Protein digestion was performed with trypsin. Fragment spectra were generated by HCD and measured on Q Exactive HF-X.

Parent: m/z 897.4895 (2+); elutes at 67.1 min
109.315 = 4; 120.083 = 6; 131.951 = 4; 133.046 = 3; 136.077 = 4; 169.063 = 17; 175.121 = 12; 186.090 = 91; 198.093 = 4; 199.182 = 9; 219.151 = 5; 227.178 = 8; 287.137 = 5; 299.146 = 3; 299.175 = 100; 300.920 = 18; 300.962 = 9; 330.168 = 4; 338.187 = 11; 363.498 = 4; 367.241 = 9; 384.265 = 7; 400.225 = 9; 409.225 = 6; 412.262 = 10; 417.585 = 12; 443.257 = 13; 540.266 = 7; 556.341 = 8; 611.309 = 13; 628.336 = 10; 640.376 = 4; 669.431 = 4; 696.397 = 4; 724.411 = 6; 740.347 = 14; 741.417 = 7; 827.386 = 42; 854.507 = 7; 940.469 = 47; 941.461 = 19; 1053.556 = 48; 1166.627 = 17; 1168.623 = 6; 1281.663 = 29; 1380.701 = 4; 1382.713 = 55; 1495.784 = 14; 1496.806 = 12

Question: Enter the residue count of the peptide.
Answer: 16 amino acid residues.

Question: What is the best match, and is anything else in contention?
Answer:
#1 GQLITDIILSEAMAYR, 99%

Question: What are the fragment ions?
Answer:
b3 299.18
b2 186.09
y12 1382.71
y9 1053.56
y8 940.47
y7 827.39
y11 1281.66
y10 1166.63
b2-NH3 169.06
y13 1495.78
y6 740.35
int. LITD 443.26
y5 611.31
y1 175.12
y2 338.19
b4 412.26
b6 628.34
int. LI-CO 199.18
int. LI 227.18
b7 741.42
y4 540.27
b8 854.51
a4 384.27
y3 409.23
int. ITD 330.17
Imm-Y 136.08

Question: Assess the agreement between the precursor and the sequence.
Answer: Calculated m/z: 897.4769; error: +14.0 ppm.

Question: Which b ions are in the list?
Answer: b2, b3, b4, b6, b7 and b8.

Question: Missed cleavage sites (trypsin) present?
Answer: No, none.